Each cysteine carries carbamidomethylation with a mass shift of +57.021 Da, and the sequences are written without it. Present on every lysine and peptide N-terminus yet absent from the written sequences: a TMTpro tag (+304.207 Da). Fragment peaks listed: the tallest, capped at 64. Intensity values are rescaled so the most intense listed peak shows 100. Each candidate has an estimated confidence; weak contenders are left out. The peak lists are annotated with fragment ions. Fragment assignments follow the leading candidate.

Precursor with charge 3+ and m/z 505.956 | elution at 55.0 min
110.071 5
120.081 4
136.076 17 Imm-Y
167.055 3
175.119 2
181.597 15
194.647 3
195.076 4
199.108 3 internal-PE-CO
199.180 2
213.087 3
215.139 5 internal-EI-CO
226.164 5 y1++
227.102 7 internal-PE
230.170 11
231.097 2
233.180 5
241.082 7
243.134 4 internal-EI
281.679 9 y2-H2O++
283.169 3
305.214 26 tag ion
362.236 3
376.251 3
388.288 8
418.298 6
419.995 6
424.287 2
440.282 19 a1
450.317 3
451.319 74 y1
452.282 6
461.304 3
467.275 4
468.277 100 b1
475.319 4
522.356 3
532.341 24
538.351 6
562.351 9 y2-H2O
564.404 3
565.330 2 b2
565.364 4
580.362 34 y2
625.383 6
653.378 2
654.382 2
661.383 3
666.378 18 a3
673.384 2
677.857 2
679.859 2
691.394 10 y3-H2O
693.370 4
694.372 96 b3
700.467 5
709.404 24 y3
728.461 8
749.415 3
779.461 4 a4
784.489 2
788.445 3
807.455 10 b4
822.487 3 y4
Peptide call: YPEIEEK
Match confidence: 0.98
PTMs: only the fixed ones
Theoretical neutral mass: 1514.8478 Da
Explained intensity: 70%
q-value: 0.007
Taxon: Mus musculus
Observed mass: 1514.846 Da
Residues the ladder does not order: none

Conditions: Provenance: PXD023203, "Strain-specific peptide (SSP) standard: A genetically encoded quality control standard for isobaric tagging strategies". In terms of species, the sample is from Mus musculus. Recorded for this sample: material: liver; mixed channels: liver from 8 mouse strains (129S1/SvImJ, A/J, C57BL/6J, CAST/EiJ, NOD/ShiLtJ, NZO/HlLtJ, PWK/PhJ, WSB/EiJ). The protease used was trypsin. Tandem mass spectra were obtained on Orbitrap Eclipse by means of HCD fragmentation.